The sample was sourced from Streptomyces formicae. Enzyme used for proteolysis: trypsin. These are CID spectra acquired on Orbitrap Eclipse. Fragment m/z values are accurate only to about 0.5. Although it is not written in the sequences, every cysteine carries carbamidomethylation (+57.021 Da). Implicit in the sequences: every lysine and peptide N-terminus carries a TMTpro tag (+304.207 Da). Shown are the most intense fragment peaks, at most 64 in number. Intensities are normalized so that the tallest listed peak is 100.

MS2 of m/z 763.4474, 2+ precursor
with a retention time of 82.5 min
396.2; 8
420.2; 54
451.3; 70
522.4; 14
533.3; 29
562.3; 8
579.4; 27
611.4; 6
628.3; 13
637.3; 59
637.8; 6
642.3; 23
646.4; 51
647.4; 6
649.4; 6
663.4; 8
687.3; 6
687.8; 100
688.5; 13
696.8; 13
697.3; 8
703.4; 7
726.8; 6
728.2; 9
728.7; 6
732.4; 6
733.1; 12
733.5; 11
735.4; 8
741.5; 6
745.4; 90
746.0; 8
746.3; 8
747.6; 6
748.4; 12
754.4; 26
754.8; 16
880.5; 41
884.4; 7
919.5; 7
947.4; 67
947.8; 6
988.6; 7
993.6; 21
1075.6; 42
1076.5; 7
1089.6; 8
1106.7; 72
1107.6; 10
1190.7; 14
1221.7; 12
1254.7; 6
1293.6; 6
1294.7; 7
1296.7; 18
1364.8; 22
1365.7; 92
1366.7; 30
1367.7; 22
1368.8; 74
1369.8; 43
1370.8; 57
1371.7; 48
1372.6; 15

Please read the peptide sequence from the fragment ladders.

The precursor appears at m/z 763.4474 with charge 2+; its neutral mass is 1524.880 Da.

y series read C-terminus first; origin at water plus a proton (19.018):
y1 451.3: +432.3 = K(+304.21)
y2 579.4: +128.1 = Q
y4 880.5: +301.1 = a gap, perhaps D + W
y5 993.6: +113.1 = L/I
y6 1106.7: +113.1 = L/I
Final y -> MH+: 419.2 = D with the terminal +304.21

In the b series, reading runs from the N-terminus and begins at a proton (1.007):
b1 420.2: +419.2 = D with the terminal +304.21
b2 533.3: +113.1 = L/I
b3 646.4: +113.1 = L/I
b5 947.4: +301.0 = a gap, perhaps D + W
b6 1075.6: +128.2 = Q
Remainder from the last b ion to MH+ minus water: 432.3 = K(+304.21)

Reading, N- to C-terminus: DLL<301.0>QK (unresolved stretches are given as masses). Mass does not tell L from I, so L stands for either.

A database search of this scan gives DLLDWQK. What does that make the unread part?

The gap of 301.0 is DW, calculated 301.106.
The whole peptide comes to 1524.880 Da, against 1524.880 measured.

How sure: almost certain
Matched peaks: 420.2 [b1+]; 451.3 [y1+]; 533.3 [b2+]; 562.3 [y2-NH3+]; 579.4 [y2+]; 628.3 [b3-H2O+]; 646.4 [b3+]; 647.4 [b3+ isotope]; 748.4 [y3-NH3+]; 754.4 [prec-H2O++]; 880.5 [y4+]; 919.5 [a5+]; 947.4 [b5+]; 993.6 [y5+]; 1075.6 [b6+]; 1076.5 [b6+ isotope]; 1089.6 [y6-NH3+]; 1106.7 [y6+]; 1107.6 [y6+ isotope]